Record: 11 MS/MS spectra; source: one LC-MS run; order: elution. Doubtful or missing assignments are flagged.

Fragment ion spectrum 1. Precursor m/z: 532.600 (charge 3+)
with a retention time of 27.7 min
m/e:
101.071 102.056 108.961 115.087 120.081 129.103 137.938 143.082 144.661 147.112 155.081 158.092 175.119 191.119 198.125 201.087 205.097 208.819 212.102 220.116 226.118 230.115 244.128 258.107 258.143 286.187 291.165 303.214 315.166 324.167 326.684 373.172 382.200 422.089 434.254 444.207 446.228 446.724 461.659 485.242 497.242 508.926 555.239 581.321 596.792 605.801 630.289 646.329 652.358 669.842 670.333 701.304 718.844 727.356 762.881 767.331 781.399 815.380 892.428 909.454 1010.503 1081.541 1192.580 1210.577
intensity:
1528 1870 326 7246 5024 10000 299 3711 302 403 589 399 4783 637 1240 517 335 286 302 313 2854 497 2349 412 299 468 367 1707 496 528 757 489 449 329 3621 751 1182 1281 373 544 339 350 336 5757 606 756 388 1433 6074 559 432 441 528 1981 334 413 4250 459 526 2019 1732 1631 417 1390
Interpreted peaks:
175.119 → y1 +R
303.214 → y2 +K
434.254 → y3 +M
581.321 → y4 +F
291.165 → y4 2+
652.358 → y5 +A
326.684 → y5 2+
781.399 → y6 +E
909.454 → y7 +Q
1010.503 → y8 +T
1081.541 → y9 +A
1210.577 → y10 +E
605.801 → y10 2+
669.842 → y11 2+ +K
727.356 → y12 2+ +N[Deamidated]
485.242 → y12 3+
762.881 → y13 2+ +A
143.082 → b2 +AA
258.107 → b3 +N[Deamidated]
815.380 → b8
158.092 → y1-NH3
286.187 → y2-NH3
382.200 → y6-H2O 2+
892.428 → y7-NH3
446.228 → y7-H2O 2+
446.724 → y7-NH3 2+
1192.580 → y10-H2O
596.792 → y10-H2O 2+
718.844 → y12-NH3 2+
497.242 → b5-H2O
115.087 → a2
230.115 → a3
201.087 → int EA
244.128 → int N[Deamidated]K
258.143 → int KE
315.166 → int AN[Deamidated]K
373.172 → int N[Deamidated]KE
444.207 → int AN[Deamidated]KE
101.071 → Imm-Q
102.056 → Imm-E
120.081 → Imm-F
Hits:
* AAN[Deamidated]KEATQEAFMKR, probability 98%

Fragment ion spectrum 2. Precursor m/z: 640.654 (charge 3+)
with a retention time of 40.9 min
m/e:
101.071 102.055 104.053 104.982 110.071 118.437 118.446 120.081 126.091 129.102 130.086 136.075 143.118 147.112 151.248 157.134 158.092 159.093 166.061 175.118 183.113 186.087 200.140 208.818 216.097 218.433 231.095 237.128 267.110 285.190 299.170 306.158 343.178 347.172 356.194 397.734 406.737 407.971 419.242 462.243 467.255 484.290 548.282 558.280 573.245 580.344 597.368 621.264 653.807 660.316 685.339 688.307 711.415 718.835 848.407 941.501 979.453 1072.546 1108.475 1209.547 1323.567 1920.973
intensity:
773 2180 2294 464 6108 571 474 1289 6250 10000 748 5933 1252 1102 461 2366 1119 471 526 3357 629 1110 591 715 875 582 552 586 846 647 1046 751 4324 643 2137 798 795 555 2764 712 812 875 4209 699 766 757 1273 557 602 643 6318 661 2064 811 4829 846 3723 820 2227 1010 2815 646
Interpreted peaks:
175.118 → y1 +R
306.158 → y2 +M
419.242 → y3 +I
548.282 → y4 +E
685.339 → y5 +H
343.178 → y5 2+
848.407 → y6 +Y
979.453 → y7 +M
1108.475 → y8 +E
1209.547 → y9 +T
1323.567 → y10 +N
718.835 → y11 2+ +I
484.290 → b4
597.368 → b5 +I
711.415 → b6 +N
406.737 → b7 2+ +T
941.501 → b8 +E
1072.546 → b9 +M
158.092 → y1-NH3
467.255 → b4-NH3
580.344 → b5-NH3
397.734 → b7-H2O 2+
462.243 → b8-H2O 2+
186.087 → int NA
216.097 → int NT
231.095 → int TE
267.110 → int HE
299.170 → int NAI
356.194 → int K[Acetyl]NA
102.055 → Imm-E
104.053 → Imm-M
110.071 → Imm-H
126.091 → Imm-K(ac)-NH3
136.075 → Imm-Y
143.118 → Imm-K(ac)
Hits:
* KK[Acetyl]NAINTEMYHEIMR, probability 60%
* [Acetyl]-KKNAINTEMYHEIMR, probability 25%
Same sequence; the site is what is uncertain.

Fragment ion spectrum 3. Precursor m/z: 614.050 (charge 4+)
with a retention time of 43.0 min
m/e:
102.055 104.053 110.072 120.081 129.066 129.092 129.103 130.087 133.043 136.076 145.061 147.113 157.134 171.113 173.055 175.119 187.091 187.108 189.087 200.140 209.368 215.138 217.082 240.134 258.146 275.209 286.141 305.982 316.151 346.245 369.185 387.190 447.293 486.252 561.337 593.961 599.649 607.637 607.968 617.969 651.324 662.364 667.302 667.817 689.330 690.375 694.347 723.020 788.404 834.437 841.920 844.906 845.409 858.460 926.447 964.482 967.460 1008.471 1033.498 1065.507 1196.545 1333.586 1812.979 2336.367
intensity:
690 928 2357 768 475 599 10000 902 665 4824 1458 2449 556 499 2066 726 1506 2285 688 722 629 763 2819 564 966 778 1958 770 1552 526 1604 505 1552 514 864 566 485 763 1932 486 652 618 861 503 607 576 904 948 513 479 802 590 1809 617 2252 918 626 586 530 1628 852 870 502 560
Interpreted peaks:
147.113 → y1 +K
275.209 → y2 +K
346.245 → y3 +A
447.293 → y4 +T
561.337 → y5 +N
690.375 → y6 +E
1008.471 → y9 +SC[Carbamidomethyl]A
1065.507 → y10 +G
1196.545 → y11 +M
1333.586 → y12 +H
667.302 → y12 2+
844.906 → y15 2+ +NKI
926.447 → y16 2+ +Y
617.969 → y16 3+
1033.498 → y18 2+ +DV
689.330 → y18 3+
723.020 → y19 3+ +T
173.055 → b2 +DG
286.141 → b3 +L
387.190 → b4 +T
694.347 → b12 2+
129.103 → y1-H2O
130.087 → y1-NH3
967.460 → y17-NH3 2+
145.061 → a2
258.146 → a3
171.113 → int GL
189.087 → int TD-CO
200.140 → int AK
215.138 → int LT
217.082 → int TD
316.151 → int TDV
102.055 → Imm-E
104.053 → Imm-M
110.072 → Imm-H
133.043 → Imm-C(cam)
136.076 → Imm-Y
845.409 → y15 2+ 13C
Hits:
* DGLTDVYNKIHMGSC[Carbamidomethyl]AENTAKK picked at isotope +1, probability 99%

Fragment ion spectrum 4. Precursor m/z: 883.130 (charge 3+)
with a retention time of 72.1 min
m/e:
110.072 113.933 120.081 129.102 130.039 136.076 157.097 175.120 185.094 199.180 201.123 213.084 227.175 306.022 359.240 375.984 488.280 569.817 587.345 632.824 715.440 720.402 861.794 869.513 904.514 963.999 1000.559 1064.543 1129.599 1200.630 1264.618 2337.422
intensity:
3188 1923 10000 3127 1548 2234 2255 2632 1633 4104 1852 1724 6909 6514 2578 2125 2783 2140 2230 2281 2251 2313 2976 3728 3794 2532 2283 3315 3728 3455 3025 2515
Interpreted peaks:
175.120 → y1 +R
359.240 → y3 +LA
488.280 → y4 +E
587.345 → y5 +V
715.440 → y6 +K
1064.543 → y9 +M[Oxidation]AM
1264.618 → y11 +AE
632.824 → y11 2+
963.999 → y17 2+
227.175 → b2 +LL
720.402 → b6
904.514 → b8 +AI
569.817 → b10 2+ +SF
1000.559 → y9-CH4SO
1129.599 → y10-CH4SO
1200.630 → y11-CH4SO
199.180 → a2
201.123 → int IS
110.072 → Imm-H
120.081 → Imm-F
Hits:
* LLVEHQAISFMLAEM[Oxidation]AMKVELAR picked at isotope +1, probability 65%
* LLVEHQAISFMLAEMAM[Oxidation]KVELAR picked at isotope +1, probability 30%
Same sequence; the site is what is uncertain.

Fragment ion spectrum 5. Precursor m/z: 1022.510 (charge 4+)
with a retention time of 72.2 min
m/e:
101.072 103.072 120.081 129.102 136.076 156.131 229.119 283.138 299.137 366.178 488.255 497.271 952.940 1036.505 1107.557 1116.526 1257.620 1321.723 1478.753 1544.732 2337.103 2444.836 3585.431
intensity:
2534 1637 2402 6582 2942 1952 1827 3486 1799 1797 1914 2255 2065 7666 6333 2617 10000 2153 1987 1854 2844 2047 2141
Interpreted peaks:
1036.505 → y9
1107.557 → y10 +A
952.940 → y16 2+
1257.620 → y22 2+
488.255 → b4
1116.526 → b10
129.102 → y1-H2O
283.138 → int PGQ
497.271 → int PGQTL
101.072 → Imm-Q
120.081 → Imm-F
136.076 → Imm-Y
Hits:
* KMDLTVNGEQLDLDPGQTLIYYVDEKAPEFSMQGLK picked at isotope +1, probability 60%

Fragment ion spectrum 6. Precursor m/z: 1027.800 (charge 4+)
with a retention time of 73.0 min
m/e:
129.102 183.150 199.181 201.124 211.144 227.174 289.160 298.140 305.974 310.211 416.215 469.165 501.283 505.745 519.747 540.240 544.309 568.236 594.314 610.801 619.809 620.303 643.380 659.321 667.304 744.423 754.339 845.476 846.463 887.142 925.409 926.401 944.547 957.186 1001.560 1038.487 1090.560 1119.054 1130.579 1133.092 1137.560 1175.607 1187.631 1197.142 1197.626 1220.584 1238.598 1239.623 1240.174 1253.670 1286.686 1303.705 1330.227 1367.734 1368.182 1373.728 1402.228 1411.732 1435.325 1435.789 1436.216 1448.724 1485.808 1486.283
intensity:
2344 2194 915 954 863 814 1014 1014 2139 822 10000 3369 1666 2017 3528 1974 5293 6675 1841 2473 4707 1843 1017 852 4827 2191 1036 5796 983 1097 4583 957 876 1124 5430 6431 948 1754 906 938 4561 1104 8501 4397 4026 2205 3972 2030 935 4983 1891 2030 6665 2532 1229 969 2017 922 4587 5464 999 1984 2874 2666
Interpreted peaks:
744.423 → y6
944.547 → y8 +LS
1303.705 → y13
887.142 → y24 3+
1402.228 → b24 2+
129.102 → y1-H2O
1286.686 → y13-NH3
Hits:
* GIVQNLHSM[Oxidation]LPIQQLQEWGVERVMGSGSALSRNDVLK picked at isotope +2, probability 45%
* GIVQNLHSMLPIQQLQEWGVERVM[Oxidation]GSGSALSRNDVLK picked at isotope +2, probability 10%
Same sequence; the site is what is uncertain.

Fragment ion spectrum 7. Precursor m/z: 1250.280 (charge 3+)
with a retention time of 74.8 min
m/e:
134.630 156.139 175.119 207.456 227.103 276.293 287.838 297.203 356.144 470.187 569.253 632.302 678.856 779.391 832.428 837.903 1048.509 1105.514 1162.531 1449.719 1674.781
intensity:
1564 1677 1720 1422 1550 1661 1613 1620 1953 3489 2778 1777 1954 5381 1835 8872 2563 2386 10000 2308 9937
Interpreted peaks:
175.119 → y1 +R
1048.509 → y9
1105.514 → y10 +G
1162.531 → y11 +G
1674.781 → y17
837.903 → y17 2+
632.302 → b7
227.103 → int PE
356.144 → int PEE
470.187 → int PEEN
569.253 → int PEENV
Hits:
* ASATGMIIM[Oxidation]DGVEVPEENVLPGASSLGGPFGC[Carbamidomethyl]LNNAR picked at isotope +2, probability 50%
* ASATGMIIM[Oxidation]DGVEVPEEN[Deamidated]VLPGASSLGGPFGC[Carbamidomethyl]LNNAR picked at isotope +1, probability 5%
The extra dalton could be deamidation or an isotope peak.

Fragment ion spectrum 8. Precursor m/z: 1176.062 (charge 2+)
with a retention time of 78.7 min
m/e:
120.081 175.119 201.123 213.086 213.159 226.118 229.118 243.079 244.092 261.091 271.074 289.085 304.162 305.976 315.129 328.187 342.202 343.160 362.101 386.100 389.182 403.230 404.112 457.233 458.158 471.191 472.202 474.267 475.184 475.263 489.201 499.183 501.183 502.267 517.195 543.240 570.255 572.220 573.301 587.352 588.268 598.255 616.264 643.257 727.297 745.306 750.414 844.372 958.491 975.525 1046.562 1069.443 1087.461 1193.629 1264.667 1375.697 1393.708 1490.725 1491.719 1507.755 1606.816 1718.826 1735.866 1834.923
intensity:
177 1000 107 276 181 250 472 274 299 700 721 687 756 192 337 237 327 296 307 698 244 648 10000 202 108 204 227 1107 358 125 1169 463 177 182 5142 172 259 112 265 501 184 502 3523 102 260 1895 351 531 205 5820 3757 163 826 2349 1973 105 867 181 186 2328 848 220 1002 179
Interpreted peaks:
175.119 → y1 +R
304.162 → y2 +E
403.230 → y3 +V
474.267 → y4 +A
587.352 → y5 +L
750.414 → y6 +Y
975.525 → y8 +PQ
1046.562 → y9 +A
1193.629 → y10 +F
1264.667 → y11 +A
1393.708 → y12 +E
1507.755 → y13 +N
1606.816 → y14 +V
1735.866 → y15 +E
1834.923 → y16 +V
289.085 → b2 +[Delta:H(2)C(2)]-DM[Oxidation]
404.112 → b3 +D
517.195 → b4 +L
616.264 → b5 +V
745.306 → b6 +E
844.372 → b7 +V
1087.461 → b9 +NE
958.491 → y8-NH3
1375.697 → y12-H2O
1490.725 → y13-NH3
1718.826 → y15-NH3
271.074 → b2-H2O
386.100 → b3-H2O
499.183 → b4-H2O
598.255 → b5-H2O
727.297 → b6-H2O
1069.443 → b9-H2O
261.091 → a2
489.201 → a4
588.268 → a5
201.123 → int DL-CO
213.159 → int LV
226.118 → int PQ
229.118 → int DL
244.092 → int NE
315.129 → int NEA
328.187 → int DLV
342.202 → int LVE
343.160 → int EVN
389.182 → int PQY
472.202 → int EVNE
502.267 → int PQYL
573.301 → int PQYLA
120.081 → Imm-F
1491.719 → y13-NH3 13C
Hits:
* [Delta:H(2)C(2)]-DM[Oxidation]DLVEVNEAFAPQYLAVER, probability 90%

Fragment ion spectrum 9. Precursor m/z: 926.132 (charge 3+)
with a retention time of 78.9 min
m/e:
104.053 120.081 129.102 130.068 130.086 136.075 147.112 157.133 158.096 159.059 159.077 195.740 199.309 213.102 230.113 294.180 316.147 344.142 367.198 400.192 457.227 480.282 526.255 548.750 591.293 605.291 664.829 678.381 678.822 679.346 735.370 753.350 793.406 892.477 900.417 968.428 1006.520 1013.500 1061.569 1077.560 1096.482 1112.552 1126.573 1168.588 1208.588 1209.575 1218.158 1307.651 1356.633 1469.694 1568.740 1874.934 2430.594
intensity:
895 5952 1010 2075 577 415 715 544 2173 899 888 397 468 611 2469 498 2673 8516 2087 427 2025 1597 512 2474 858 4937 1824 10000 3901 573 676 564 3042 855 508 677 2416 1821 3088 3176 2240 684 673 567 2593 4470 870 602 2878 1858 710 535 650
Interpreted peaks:
147.112 → y1 +K
367.198 → y3 +GY
480.282 → y4 +I
678.381 → y6 +PT
793.406 → y7 +D
892.477 → y8 +V
1006.520 → y9 +N
1077.560 → y10 +A
1208.588 → y11 +M
1307.651 → y12 +V
344.142 → b2 +[Delta:H(2)C(2)]-MW
457.227 → b3 +I
968.428 → b8
1096.482 → b10 +AG
548.750 → b10 2+
1209.575 → b11 +L
605.291 → b11 2+
1356.633 → b12 +F
678.822 → b12 2+
735.370 → b13 2+ +L
129.102 → y1-H2O
130.086 → y1-NH3
526.255 → b4-H2O
130.068 → a1
316.147 → a2
159.077 → int SA
104.053 → Imm-M
120.081 → Imm-F
136.075 → Imm-Y
Hits:
* [Delta:H(2)C(2)]-MWISSAEHAGLFLVMANVDPTIGYK, probability 85%

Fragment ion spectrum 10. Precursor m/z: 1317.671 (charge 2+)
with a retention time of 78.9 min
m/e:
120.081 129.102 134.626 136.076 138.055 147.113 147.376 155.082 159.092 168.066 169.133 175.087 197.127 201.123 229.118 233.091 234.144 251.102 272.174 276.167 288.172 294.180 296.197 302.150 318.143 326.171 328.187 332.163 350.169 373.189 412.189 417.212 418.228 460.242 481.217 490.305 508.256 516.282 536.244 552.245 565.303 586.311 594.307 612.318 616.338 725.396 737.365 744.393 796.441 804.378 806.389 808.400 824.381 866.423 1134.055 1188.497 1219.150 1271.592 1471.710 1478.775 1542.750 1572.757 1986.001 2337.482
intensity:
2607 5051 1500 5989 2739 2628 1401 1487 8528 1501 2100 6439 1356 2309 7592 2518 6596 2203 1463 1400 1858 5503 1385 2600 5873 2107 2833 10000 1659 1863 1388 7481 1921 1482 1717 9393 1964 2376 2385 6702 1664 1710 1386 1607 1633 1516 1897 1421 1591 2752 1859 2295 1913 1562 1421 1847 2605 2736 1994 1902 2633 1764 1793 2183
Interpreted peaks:
147.113 → y1 +K
234.144 → y2 +S
565.303 → y4 +W[Dioxidation]I
824.381 → y6 +QM
1986.001 → y18
251.102 → b2 +YS
350.169 → b3 +V
536.244 → b4 +W
129.102 → y1-H2O
806.389 → y6-H2O
233.091 → b2-H2O
332.163 → b3-H2O
508.256 → a4
120.081 → Imm-F
136.076 → Imm-Y
159.092 → Imm-W
Hits:
* YSVWIGGSILASLSTFQQMW[Dioxidation]ISK, probability 35%

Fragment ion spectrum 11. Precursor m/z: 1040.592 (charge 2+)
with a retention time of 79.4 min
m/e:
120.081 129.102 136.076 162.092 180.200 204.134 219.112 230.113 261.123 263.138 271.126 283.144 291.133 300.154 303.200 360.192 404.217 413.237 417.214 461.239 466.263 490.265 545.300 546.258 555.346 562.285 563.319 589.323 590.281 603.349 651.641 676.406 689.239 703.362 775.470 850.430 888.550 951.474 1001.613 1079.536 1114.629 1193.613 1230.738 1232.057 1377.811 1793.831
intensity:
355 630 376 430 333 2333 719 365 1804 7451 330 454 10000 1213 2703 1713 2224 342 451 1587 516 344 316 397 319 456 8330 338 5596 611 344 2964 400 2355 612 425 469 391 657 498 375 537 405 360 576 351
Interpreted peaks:
204.134 → y2 +GK
303.200 → y3 +V
466.263 → y4 +Y
563.319 → y5 +P
676.406 → y6 +L
775.470 → y7 +V
888.550 → y8 +L
1230.738 → y11 +TQI
1377.811 → y12 +F
291.133 → b2 +[Delta:H(2)C(2)]-TY
404.217 → b3 +I
461.239 → b4 +G
590.281 → b5 +E
703.362 → b6 +I
850.430 → b7 +F
951.474 → b8 +T
1079.536 → b9 +Q
129.102 → y1-H2O
263.138 → a2
562.285 → a5
230.113 → int TQ
261.123 → int PY
300.154 → int IGE
360.192 → int PYV
413.237 → int IGEI
417.214 → int PYVG
490.265 → int IFTQ
120.081 → Imm-F
136.076 → Imm-Y
Hits:
* [Delta:H(2)C(2)]-TYIGEIFTQILVLPYVGK, probability 90%

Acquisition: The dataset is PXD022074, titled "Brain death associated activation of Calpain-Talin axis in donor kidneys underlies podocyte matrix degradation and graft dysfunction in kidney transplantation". The biological source of the sample is Homo sapiens. The sample: run type: fraction series; material: kidney cortex biopsy, pooled; fraction: gel slice 15. The proteins had been digested by trypsin. Acquired on Q Exactive HF.